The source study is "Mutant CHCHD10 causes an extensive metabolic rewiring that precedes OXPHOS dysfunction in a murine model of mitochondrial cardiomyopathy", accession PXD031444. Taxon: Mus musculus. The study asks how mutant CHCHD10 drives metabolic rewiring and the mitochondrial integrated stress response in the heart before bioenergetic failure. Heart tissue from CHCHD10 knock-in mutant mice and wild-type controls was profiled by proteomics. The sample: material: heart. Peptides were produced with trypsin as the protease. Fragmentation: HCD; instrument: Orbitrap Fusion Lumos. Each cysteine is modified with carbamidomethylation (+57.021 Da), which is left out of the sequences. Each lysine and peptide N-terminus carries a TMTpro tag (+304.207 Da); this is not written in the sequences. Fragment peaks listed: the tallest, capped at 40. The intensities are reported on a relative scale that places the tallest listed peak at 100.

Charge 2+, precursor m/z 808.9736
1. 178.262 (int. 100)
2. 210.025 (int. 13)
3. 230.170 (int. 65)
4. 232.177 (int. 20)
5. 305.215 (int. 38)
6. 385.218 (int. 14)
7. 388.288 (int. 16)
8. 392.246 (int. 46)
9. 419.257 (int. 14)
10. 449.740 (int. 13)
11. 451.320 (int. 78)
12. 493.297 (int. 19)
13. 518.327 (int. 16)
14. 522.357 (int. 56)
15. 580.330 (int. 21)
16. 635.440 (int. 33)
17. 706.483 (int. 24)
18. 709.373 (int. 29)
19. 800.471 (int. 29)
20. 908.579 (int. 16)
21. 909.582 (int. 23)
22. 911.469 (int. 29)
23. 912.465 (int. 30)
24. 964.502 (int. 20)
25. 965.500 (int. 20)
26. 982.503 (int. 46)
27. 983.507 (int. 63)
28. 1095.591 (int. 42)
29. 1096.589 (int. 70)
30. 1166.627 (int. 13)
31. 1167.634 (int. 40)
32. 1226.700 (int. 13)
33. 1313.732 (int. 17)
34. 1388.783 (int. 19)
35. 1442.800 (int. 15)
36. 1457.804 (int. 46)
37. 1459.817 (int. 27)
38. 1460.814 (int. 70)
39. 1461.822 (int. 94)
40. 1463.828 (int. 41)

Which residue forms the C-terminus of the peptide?
Lysine, symbol K.

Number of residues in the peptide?
It contains 10 residues.

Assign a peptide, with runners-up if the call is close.
STSETTALAK
Confidence in the match: 0.99
Alternatives: none in contention

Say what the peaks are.
305.215 (tag ion), 392.246 (b1), 451.320 (y1), 493.297 (b2), 522.357 (y2), 580.330 (b3), 635.440 (y3), 706.483 (y4), 709.373 (b4), 800.471 (prec-NH3^2), 908.579 (y6), 911.469 (b6), 912.465 (b6 13C), 964.502 (b7-H2O), 965.500 (b7-H2O 13C), 982.503 (b7), 1095.591 (b8), 1166.627 (b9)

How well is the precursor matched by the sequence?
The calculated m/z comes out at 808.9712, for an error of +3.0 ppm.

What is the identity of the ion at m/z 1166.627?
Ion b9 is the peak at m/z 1166.627: the first 9 residues (STSETTALA), charge 1+.